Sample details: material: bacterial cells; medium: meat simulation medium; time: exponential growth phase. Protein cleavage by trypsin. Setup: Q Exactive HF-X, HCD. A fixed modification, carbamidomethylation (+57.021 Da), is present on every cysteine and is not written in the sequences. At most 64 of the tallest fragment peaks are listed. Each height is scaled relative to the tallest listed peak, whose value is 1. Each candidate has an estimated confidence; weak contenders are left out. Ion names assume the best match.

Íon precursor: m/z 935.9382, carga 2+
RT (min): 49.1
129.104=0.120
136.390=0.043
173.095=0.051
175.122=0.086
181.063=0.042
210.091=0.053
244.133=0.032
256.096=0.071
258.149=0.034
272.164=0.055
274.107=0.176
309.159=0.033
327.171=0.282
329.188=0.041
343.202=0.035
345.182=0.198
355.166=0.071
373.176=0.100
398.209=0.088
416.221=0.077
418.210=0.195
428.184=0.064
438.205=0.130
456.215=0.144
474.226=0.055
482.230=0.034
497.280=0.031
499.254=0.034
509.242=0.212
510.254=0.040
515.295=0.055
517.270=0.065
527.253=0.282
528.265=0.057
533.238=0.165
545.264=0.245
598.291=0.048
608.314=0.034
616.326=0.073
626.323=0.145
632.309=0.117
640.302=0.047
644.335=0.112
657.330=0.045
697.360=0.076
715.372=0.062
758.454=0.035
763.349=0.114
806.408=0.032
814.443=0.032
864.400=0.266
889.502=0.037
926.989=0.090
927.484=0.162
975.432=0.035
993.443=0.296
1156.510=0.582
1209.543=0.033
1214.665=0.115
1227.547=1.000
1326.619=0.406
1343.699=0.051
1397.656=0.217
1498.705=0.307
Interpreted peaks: 175.122 is y1 +R | 418.210 is y3 +NE | 533.238 is y4 +D | 632.309 is y5 +V | 763.349 is y6 +M | 864.400 is y7 +T | 993.443 is y8 +E | 1156.510 is y9 +Y | 1227.547 is y10 +A | 1326.619 is y11 +V | 1397.656 is y12 +A | 1498.705 is y13 +T | 274.107 is b3 +ESG | 373.176 is b4 +V | 474.226 is b5 +T | 545.264 is b6 +A | 644.335 is b7 +V | 715.372 is b8 +A | 975.432 is y8-H2O | 1209.543 is y10-H2O | 256.096 is b3-H2O | 355.166 is b4-H2O | 456.215 is b5-H2O | 527.253 is b6-H2O | 626.323 is b7-H2O | 697.360 is b8-H2O | 345.182 is a4 | 517.270 is a6 | 173.095 is internal TA | 244.133 is internal SGV | 258.149 is internal GVT | 272.164 is internal VTA | 329.188 is internal GVTA | 343.202 is internal TAVA
Best candidate: ESGVTAVAYETMVDNER
Match probability: 0.99
Alternative assignments: none
Modifications: none
Calculated mass: 1869.8415 Da
Precursor mass error: +10.9 ppm
Share of listed intensity explained: 73%
Bonds covered: 13 of 16
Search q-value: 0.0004
Protein match: Alanine dehydrogenase (ald, A0AAW8RA40)
Position in protein: 108-124
Taxon: Carnobacterium divergens